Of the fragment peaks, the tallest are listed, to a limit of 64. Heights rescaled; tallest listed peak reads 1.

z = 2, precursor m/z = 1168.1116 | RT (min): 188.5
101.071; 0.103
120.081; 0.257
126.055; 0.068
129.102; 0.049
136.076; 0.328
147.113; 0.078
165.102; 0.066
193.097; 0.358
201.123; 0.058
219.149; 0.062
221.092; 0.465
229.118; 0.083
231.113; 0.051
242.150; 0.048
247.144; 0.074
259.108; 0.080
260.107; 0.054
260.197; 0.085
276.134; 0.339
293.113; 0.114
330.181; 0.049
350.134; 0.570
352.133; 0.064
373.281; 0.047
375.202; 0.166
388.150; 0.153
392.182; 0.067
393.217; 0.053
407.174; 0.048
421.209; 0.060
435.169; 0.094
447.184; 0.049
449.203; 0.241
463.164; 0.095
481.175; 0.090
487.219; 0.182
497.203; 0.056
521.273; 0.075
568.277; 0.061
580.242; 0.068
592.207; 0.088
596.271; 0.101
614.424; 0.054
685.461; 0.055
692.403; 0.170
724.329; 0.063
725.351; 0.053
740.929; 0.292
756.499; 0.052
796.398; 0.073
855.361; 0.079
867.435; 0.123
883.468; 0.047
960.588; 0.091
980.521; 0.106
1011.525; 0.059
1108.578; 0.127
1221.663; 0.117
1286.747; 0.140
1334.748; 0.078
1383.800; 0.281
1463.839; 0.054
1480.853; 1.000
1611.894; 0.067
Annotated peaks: 1480.853 (y14), 350.134 (b3), 221.092 (b2), 193.097 (a2), 276.134 (int. FQ), 136.076 (immonium Y), 740.929 (y14(2+)), 1383.800 (y13), 120.081 (immonium F), 449.203 (b4), 692.403 (y13(2+)), 375.202 (int. VFQ), 1286.747 (y12), 293.113 (int. YE), 101.071 (immonium Q), 596.271 (b5), 960.588 (y9), 260.197 (y2), 229.118 (int. EV), 147.113 (y1), 521.273 (int. PPPTQ), 247.144 (int. VF), 392.182 (int. YEV), 1611.894 (y15), 724.329 (b6), 219.149 (int. VF-CO), 568.277 (a5), 421.209 (a4), 201.123 (int. EV-CO), 685.461 (y6), 260.107 (int. QM), 614.424 (y5), 756.499 (y7), 129.102 (y1-H2O), 242.150 (int. LQ), 407.174 (int. FQM), 373.281 (y3)
Possible sequences:
  GYEVFQMPPPTQGFAALQILK (confidence 99%)
PTMs: none; Elemental formula: C110H167N25O29S; Calculated mass: 2334.2082 Da; Error: +0.2 ppm; Backbone bonds with an ion: 15 of 20; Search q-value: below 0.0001; Taxon: Bordetella bronchiseptica; Measured neutral mass: 2334.209 Da

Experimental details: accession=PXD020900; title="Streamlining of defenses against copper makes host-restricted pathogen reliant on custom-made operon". The sample analysed here came from Bordetella bronchiseptica. The enzyme used for digestion was trypsin. Source instrument: Q Exactive.